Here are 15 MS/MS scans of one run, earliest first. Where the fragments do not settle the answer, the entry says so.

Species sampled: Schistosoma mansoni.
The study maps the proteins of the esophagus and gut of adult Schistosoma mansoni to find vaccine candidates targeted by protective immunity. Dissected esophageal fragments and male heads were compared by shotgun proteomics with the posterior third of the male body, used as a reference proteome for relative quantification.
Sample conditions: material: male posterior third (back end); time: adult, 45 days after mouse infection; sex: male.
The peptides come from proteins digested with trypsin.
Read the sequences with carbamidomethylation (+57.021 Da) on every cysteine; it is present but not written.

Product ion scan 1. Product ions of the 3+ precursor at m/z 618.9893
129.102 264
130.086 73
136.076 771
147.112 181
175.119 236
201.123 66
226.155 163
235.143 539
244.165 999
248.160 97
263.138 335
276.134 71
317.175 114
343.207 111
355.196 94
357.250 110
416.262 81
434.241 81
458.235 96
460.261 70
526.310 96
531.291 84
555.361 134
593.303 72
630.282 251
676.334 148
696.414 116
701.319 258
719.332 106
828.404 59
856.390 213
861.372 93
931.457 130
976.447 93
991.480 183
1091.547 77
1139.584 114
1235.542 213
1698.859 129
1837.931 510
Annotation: -
Peptide matches: unknown

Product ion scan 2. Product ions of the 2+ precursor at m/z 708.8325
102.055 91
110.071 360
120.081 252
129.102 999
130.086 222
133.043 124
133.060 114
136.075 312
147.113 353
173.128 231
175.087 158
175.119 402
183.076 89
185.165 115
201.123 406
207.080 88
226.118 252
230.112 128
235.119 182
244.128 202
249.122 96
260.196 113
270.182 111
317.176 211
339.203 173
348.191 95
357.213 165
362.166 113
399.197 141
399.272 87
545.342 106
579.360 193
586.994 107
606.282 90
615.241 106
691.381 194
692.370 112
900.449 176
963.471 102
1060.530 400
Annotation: 147.113 (y1), 579.360 (y5), 129.102 (y1-H2O), 130.086 (y1-NH3), 207.080 (a2), 110.071 (Imm-H), 133.043 (Imm-C(cam))
Peptide matches:
* M[+15.9949]SCDTINPHVVK [60%]

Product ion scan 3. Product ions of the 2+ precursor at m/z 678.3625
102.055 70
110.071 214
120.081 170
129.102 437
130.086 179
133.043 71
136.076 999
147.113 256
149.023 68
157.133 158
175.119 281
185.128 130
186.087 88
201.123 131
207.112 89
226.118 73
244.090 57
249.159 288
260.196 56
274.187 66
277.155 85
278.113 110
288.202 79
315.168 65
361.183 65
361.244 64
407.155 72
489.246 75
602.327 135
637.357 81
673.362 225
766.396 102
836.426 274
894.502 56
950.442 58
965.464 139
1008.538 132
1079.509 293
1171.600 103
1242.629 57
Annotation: 147.113 (y1), 260.196 (y2), 361.244 (y3), 637.357 (y5), 766.396 (y6), 894.502 (y7), 1008.538 (y8), 1171.600 (y9), 1242.629 (y10), 185.128 (b2), 129.102 (y1-H2O), 130.086 (y1-NH3), 489.246 (b8-H2O 2+), 1079.509 (b9-NH3), 157.133 (a2), 278.113 (int(YN)), 102.055 (Imm-E), 120.081 (Imm-F), 136.076 (Imm-Y)
Peptide matches:
* IAYNKEFETLK [99%]
Stretches of unproven order: F7-E8
Likely also present: LYNEYAIQGER/2 at m/z 678.33, with 175.119 (y1), 277.155 (b2), 361.183 (y3), 602.327 (y5), 673.362 (y6), 836.426 (y7), 965.464 (y8)

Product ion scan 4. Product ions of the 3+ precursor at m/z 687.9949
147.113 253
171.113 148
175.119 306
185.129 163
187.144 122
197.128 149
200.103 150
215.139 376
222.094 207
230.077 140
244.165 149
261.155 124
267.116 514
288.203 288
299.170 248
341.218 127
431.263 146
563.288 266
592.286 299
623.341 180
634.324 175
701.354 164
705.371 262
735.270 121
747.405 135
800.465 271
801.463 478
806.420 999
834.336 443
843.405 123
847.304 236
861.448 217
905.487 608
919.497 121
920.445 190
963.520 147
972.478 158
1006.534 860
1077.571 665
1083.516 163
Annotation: 147.113 (y1), 623.341 (y5), 861.448 (y7), 847.304 (b7), 972.478 (y8-NH3)
Peptide matches:
* M[+15.9949]M[+15.9949]HASEQLLQTHYEALK [90%]
Stretches of unproven order: M1-Q7, L8-Q10, T11-H12, Y13-L16
Likely also present: VAQATVTIMNTAR/2 at m/z 688.37, with 171.113 (b2), 175.119 (y1), 299.170 (b3), 592.286 (y5), 705.371 (y6), 806.420 (y7), 905.487 (y8), 1006.534 (y9), 1077.571 (y10)

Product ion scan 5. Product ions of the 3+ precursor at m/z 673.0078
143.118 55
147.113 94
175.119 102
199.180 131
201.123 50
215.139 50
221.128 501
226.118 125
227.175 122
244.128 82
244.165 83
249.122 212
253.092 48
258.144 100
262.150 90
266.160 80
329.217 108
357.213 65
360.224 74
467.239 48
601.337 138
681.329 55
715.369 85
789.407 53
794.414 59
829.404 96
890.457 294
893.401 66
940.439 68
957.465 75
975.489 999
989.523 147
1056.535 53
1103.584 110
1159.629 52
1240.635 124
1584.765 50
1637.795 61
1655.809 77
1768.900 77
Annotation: 175.119 (y1), 262.150 (y2), 601.337 (y5), 715.369 (y6), 975.489 (y8), 1103.584 (y9), 1240.635 (y10), 1584.765 (y13), 1655.809 (y14), 1768.900 (y15), 249.122 (b2), 244.128 (y4-NH3 2+), 957.465 (y8-H2O), 1637.795 (y14-H2O), 221.128 (a2), 253.092 (int(DH)), 266.160 (int(HK))
Peptide matches:
* TFLATQDHKPYNPIESR [99%]
Stretches of unproven order: T1-F2, T5-D7, P10-Y11, P13-E15

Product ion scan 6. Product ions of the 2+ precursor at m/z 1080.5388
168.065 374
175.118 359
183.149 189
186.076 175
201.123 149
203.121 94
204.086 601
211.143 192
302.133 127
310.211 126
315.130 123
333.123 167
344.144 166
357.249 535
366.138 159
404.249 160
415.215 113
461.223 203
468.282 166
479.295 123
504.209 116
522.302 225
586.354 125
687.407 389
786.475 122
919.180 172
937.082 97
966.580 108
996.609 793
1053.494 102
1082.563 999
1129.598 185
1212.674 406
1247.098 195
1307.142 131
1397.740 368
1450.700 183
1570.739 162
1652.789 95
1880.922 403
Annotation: 357.249 (y3), 586.354 (y5), 687.407 (y6), 786.475 (y7), 996.609 (y9), 1212.674 (y11), 1397.740 (y13), 468.282 (y4-NH3), 203.121 (a2), 310.211 (int(PLV)), 315.130 (int(AEN)), 333.123 (int(NAM[+15.9949]))
Peptide matches:
* VMAENAM[+15.9949]GQSEPLVTTQPIK [85%]
* VM[+15.9949]AENAMGQSEPLVTTQPIK [5%]
Stretches of unproven order: V1-M7, G8-Q9, S10-E11, P12-L13, T16-Q17, P18-K20

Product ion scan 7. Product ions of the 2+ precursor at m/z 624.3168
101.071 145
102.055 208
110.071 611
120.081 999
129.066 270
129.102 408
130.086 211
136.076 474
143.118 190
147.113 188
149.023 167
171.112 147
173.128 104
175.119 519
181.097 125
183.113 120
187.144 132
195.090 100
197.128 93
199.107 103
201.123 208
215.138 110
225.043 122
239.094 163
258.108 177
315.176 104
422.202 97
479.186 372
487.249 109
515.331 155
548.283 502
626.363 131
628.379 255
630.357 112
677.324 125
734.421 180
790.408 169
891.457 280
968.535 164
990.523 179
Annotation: 175.119 (y1), 548.283 (y4), 677.324 (y5), 790.408 (y6), 891.457 (y7), 990.523 (y8), 258.108 (b2), 487.249 (y8-NH3 2+), 102.055 (a1), 101.071 (Imm-Q), 120.081 (Imm-F)
Peptide matches:
* EQVTLEPFER [99%]
Stretches of unproven order: E1-Q2, P7-E9

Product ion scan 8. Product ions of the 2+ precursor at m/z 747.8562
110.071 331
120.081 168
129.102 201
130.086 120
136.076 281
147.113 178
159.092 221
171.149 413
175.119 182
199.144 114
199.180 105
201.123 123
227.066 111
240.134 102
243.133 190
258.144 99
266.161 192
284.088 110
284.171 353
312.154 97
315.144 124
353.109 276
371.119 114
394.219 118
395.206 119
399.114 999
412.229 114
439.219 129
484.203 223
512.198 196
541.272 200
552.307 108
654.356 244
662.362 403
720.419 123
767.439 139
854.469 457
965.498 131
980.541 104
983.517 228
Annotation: 147.113 (y1), 284.171 (y2), 412.229 (y3), 541.272 (y4), 654.356 (y5), 767.439 (y6), 854.469 (y7), 983.517 (y8), 227.066 (b2), 284.088 (b3), 399.114 (b4), 512.198 (b5), 129.102 (y1-H2O), 130.086 (y1-NH3), 266.161 (y2-H2O), 394.219 (y3-H2O), 395.206 (y3-NH3), 965.498 (y8-H2O), 371.119 (a4), 484.203 (a5), 201.123 (int(SL)), 243.133 (int(LE)), 110.071 (Imm-H)
Peptide matches:
* [-17.0265]-QDGDLESLLEQHK [99%]
Stretches of unproven order: Q1-D2

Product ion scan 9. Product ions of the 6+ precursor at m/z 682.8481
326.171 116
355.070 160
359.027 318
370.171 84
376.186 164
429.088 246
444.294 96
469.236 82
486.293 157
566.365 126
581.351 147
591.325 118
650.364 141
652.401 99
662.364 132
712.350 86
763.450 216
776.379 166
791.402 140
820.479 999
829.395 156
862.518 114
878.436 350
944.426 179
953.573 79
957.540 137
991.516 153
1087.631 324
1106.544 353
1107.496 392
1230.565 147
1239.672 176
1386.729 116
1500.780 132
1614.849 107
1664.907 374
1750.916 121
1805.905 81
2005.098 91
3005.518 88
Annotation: 444.294 (y4), 581.351 (y5), 652.401 (y6), 820.479 (y8), 957.540 (y9), 1239.672 (y12), 1386.729 (y13), 1500.780 (y14), 1750.916 (y16), 3005.518 (y27), 712.350 (b7), 370.171 (b4-H2O), 469.236 (b5-H2O), 326.171 (int(PID)), 376.186 (int(IDF))
Peptide matches:
* ANTTVQPIDFFNVSHQEVQSVHLNFGPQHPAAHGVLR [90%]
Stretches of unproven order: A1-P7, I8-F10, F11-V21, H22-L23, G26-Q28, P30-A31, G34-R37

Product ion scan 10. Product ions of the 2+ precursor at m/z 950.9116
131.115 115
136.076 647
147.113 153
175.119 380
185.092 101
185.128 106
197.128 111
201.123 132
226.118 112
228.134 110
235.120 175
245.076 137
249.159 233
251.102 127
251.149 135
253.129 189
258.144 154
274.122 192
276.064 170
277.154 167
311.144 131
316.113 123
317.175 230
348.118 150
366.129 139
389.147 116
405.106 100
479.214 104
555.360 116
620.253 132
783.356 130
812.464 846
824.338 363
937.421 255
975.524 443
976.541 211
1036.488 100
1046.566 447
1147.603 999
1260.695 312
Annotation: 147.113 (y1), 620.253 (y5), 824.338 (y7), 937.421 (y8), 1036.488 (y9), 274.122 (b2), 389.147 (b3), 258.144 (y2-H2O)
Peptide matches:
* LCDEAFEVLGFNDDEK [90%]
Stretches of unproven order: L1-C2, E4-E7, G10-F11, N12-E15

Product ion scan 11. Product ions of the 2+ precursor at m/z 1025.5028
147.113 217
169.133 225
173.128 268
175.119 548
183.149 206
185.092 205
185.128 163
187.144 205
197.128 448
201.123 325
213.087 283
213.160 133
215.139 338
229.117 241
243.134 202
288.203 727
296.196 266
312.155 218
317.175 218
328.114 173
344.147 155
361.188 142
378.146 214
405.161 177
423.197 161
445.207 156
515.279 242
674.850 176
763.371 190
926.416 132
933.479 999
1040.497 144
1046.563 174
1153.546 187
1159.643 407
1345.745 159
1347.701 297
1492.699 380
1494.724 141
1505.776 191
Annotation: 175.119 (y1), 1492.699 (y13), 445.207 (b4)
Peptide matches:
* AMIEIATNTETELTVEER [60%]

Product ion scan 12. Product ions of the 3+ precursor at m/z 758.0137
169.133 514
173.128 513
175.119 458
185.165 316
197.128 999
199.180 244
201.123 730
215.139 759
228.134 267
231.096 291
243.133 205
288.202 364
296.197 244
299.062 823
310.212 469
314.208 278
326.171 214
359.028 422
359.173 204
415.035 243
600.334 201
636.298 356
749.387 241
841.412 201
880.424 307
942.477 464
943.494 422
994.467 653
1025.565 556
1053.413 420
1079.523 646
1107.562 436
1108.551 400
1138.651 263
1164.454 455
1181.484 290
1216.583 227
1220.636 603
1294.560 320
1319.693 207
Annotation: 1053.413 (y9), 1181.484 (y10), 1294.560 (y11), 243.133 (b2), 201.123 (y2-NH3), 1164.454 (y10-NH3), 326.171 (b3-H2O), 215.139 (a2), 359.173 (int(MNL))
Peptide matches:
* EITEFMNLIQSSFHCCGAK [60%]

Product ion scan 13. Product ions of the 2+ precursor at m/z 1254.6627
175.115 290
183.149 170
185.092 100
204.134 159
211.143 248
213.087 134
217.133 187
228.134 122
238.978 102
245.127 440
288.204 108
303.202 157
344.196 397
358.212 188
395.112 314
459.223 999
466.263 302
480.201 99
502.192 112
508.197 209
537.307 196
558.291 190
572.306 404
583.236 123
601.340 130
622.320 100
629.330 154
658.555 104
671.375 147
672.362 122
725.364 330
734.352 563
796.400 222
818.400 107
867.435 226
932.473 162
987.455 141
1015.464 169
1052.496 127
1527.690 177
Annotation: 204.134 (y2), 303.202 (y3), 466.263 (y4), 537.307 (y5), 725.364 (y7), 796.400 (y8), 867.435 (y9), 211.143 (b2), 358.212 (b3), 572.306 (b5), 671.375 (b6), 183.149 (a2), 344.196 (int(PFV)), 459.223 (int(PFVD)), 558.291 (int(PFVDV)), 629.330 (int(PFVDVA))
Peptide matches:
* LPFVDVATGSLGQGVSIAAGMAYVGK [90%]
Stretches of unproven order: L1-P2, V4-D5, A7-I17, G20-M21, G25-K26

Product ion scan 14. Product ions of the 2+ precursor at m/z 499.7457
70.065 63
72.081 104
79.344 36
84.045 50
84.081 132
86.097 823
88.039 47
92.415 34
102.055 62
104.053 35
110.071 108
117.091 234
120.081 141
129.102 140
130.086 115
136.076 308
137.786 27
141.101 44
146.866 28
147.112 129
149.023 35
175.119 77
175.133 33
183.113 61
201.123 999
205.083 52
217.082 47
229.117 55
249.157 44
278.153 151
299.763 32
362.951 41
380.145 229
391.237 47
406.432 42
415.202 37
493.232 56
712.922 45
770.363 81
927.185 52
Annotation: -
Peptide matches: no reliable match

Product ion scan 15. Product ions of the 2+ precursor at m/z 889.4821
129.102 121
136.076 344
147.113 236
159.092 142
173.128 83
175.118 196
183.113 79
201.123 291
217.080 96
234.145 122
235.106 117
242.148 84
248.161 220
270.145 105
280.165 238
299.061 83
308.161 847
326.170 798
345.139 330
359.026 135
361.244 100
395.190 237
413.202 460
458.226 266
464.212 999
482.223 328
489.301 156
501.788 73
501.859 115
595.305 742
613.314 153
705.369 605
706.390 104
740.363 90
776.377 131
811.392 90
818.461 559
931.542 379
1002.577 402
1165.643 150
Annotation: 147.113 (y1), 248.161 (y2), 361.244 (y3), 489.301 (y4), 705.369 (y6), 818.461 (y7), 931.542 (y8), 1002.577 (y9), 501.788 (y9 2+), 1165.643 (y10), 326.170 (b3), 413.202 (b4), 613.314 (b6), 776.377 (b7), 129.102 (y1-H2O), 308.161 (b3-H2O), 395.190 (b4-H2O), 482.223 (b5-H2O), 595.305 (b6-H2O), 173.128 (int(LS-CO)), 183.113 (int(LS-H2O)), 201.123 (int(LS)), 217.080 (int(SE)), 235.106 (int(YA)), 242.148 (int(QL)), 345.139 (int(SEQ)), 458.226 (int(ISEQ)), 136.076 (Imm-Y)
Peptide matches:
* [-17.0265]-QTLSSLYAIISEQLTK [99%]
Stretches of unproven order: Q1-L3, S5-L6, S11-E12